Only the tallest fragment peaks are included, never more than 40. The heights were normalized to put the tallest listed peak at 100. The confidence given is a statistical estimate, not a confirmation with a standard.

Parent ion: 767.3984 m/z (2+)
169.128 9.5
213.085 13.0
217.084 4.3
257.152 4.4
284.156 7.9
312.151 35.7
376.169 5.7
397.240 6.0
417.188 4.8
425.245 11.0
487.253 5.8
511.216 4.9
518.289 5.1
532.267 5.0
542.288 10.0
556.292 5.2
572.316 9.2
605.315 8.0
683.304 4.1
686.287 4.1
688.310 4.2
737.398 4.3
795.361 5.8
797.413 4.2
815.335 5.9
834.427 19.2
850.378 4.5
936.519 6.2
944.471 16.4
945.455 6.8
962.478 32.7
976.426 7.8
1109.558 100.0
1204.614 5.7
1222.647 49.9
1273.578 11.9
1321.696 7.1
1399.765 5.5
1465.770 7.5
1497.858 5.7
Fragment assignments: 1109.558 (y9), 1222.647 (y10), 312.151 (b3), 962.478 (y8), 834.427 (y7), 944.471 (y8-H2O), 213.085 (b2), 425.245 (b4), 572.316 (b5), 605.315 (y5), 284.156 (a3), 1321.696 (y11), 945.455 (y8-NH3), 1204.614 (y10-H2O), 518.289 (y4), 217.084 (int. SE)
Hits:
1. DPVIFQTQSEELK: 0.99
Elemental formula: C68H108N16O24; Matched intensity: 70%; Backbone bonds with an ion: 7 of 12; Protein: Interleukin-21 receptor (IL21R, Q9HBE5); Location: 219-231; Neutral mass: 1532.782 Da

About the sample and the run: Species of origin: Homo sapiens. Sample details: run type: fraction series; strain: IHW09093; material: HLA-homozygous B lymphoblastoid cells; medium: RPMI with 15% fetal bovine serum and sodium pyruvate; extract: HLA-DQ-bound peptides (SPVL3 antibody affinity eluate); fraction: RP-HPLC fraction 20. The spectra come from peptides that were not subjected to protease digestion. The mass spectrometer used for acquisition was TripleTOF 5600.